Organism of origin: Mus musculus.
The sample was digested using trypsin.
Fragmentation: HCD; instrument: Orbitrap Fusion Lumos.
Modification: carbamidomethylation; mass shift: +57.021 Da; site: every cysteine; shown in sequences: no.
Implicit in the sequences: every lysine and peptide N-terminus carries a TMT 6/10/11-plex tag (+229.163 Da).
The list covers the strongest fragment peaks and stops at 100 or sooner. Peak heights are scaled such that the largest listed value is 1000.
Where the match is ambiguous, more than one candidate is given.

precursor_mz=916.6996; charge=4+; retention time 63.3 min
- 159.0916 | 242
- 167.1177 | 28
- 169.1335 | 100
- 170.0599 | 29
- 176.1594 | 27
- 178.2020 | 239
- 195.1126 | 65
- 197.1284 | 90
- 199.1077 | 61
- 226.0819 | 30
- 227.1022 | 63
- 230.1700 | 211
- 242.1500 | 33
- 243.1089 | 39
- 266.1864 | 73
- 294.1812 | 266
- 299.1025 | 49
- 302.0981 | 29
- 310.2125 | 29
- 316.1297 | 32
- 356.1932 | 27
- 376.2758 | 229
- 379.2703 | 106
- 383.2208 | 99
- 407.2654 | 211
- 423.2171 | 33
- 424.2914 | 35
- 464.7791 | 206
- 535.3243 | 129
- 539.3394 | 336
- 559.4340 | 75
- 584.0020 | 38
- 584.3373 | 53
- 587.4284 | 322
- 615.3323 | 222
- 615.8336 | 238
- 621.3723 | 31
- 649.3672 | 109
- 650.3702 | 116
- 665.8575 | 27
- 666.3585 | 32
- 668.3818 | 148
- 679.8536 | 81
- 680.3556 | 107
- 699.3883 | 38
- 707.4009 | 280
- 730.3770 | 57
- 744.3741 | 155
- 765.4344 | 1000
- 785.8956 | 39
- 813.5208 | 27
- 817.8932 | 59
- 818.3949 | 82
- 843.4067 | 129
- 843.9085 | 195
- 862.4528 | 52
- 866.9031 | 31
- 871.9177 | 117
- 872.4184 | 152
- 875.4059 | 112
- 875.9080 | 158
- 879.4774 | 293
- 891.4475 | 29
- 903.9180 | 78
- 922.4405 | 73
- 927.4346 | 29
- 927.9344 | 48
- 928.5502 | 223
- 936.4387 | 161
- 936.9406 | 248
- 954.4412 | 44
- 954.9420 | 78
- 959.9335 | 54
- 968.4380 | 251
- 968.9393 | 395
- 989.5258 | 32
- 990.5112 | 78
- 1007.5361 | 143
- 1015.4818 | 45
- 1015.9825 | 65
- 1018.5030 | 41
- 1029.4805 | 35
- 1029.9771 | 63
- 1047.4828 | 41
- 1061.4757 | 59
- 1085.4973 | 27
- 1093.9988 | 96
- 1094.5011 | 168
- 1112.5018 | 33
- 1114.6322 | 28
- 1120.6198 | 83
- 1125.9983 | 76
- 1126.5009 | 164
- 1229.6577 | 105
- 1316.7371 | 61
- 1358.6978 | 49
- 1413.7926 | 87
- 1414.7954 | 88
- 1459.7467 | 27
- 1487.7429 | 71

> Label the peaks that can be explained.
376.2758: y1
539.3394: y2
668.3818: y3
765.4344: y4
383.2208: y4++
879.4774: y5
1007.5361: y6
1120.6198: y7
1316.7371: y9
1413.7926: y10
707.4009: y10++
587.4284: b1
813.5208: b3
407.2654: b3++
928.5502: b4
464.7791: b4++
1114.6322: b5
1229.6577: b6
615.3323: b6++
1358.6978: b7
679.8536: b7++
1487.7429: b8
744.3741: b8++
817.8932: b9++
875.4059: b10++
903.9180: b11++
968.4380: b12++
1061.4757: b13++
1125.9983: b14++
650.3702: y3-H2O
862.4528: y5-NH3
989.5258: y6-H2O
990.5112: y6-NH3
959.9335: b12-NH3++
559.4340: a1
1459.7467: a8
167.1177: int(PP-CO)
169.1335: int(PV-CO)
195.1126: int(PP)
197.1284: int(PV)
199.1077: int(PE-CO)
227.1022: int(PE)
242.1500: int(IQ)
243.1089: int(QN)
294.1812: int(PPV)
302.0981: int(DGE)
310.2125: int(PVI)
316.1297: int(EW)
356.1932: int(IQN)
535.3243: int(PPVIQ)
649.3672: int(PPVIQN)
159.0916: imm W
230.1700: whole tag
615.8336: b6++ isotope
680.3556: b7++ isotope
818.3949: b9++ isotope
875.9080: b10++ isotope
968.9393: b12++ isotope
1126.5009: b14++ isotope
1414.7954: y10 isotope

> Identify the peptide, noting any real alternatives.
KPEDWDEEM[+15.9949]DGEWEPPVIQNPEYK
Reliability: 99%
Lower-ranked matches: none

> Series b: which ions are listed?
b1, b3, b4, b5, b6, b7, b8, b9, b10, b11, b12, b13 and b14.

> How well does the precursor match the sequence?
Referenced to the computed m/z of 916.6997, the error is -0.1 ppm.

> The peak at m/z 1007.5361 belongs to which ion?
The ion y6 gives the peak at m/z 1007.5361; it corresponds to the last 6 residues (QNPEYK), charge 1+.

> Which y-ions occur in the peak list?
y1, y2, y3, y4, y5, y6, y7, y9 and y10.